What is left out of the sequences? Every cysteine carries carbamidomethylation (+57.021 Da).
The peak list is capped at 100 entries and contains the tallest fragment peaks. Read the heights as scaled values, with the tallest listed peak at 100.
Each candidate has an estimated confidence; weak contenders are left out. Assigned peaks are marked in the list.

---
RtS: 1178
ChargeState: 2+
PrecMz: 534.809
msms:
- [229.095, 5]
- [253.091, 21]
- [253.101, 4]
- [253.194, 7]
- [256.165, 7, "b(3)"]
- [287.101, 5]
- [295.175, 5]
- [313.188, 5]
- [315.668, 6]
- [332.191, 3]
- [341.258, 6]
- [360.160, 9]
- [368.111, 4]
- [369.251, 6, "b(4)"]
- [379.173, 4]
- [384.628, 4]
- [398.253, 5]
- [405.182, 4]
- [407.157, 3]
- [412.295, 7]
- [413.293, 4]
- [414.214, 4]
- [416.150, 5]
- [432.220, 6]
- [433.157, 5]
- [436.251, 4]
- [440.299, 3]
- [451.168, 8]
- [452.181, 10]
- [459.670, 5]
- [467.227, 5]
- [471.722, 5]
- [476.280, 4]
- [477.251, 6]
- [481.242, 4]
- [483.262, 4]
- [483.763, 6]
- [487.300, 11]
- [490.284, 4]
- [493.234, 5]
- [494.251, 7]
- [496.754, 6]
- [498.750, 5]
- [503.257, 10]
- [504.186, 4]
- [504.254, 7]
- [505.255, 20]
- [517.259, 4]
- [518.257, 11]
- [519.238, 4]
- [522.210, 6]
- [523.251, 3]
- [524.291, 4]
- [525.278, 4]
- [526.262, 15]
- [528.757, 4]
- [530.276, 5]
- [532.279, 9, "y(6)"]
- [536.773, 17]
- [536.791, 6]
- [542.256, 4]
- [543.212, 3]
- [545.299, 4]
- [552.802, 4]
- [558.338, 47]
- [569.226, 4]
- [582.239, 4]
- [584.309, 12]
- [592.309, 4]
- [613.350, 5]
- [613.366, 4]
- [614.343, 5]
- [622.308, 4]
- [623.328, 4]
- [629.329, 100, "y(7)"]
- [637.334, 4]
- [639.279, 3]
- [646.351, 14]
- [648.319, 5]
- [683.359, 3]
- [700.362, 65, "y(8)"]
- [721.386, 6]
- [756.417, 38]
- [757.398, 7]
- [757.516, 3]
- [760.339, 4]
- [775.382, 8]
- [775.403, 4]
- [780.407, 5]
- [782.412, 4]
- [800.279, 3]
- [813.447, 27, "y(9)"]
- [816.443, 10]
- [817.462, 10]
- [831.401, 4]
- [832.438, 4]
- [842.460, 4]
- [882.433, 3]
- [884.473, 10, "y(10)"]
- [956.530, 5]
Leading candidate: LAAIAPGGAEAK (90%)
Mods: none; Chemical formula: C47H81N13O15; Calculated monoisotopic mass: 1067.5975 Da; Matched intensity: 27%; Organism: Brucella abortus; Neutral mass: 1067.603 Da; Order not shown by the fragments: L1-A2, G7-K12

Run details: Organism(s): Brucella abortus. Recorded for this sample: material: cell lysate; extract: Strep-tag affinity pull-down of MpcA (MagStrep XT beads). Proteins were subjected to digestion with trypsin. Spectrometer: timsTOF Pro.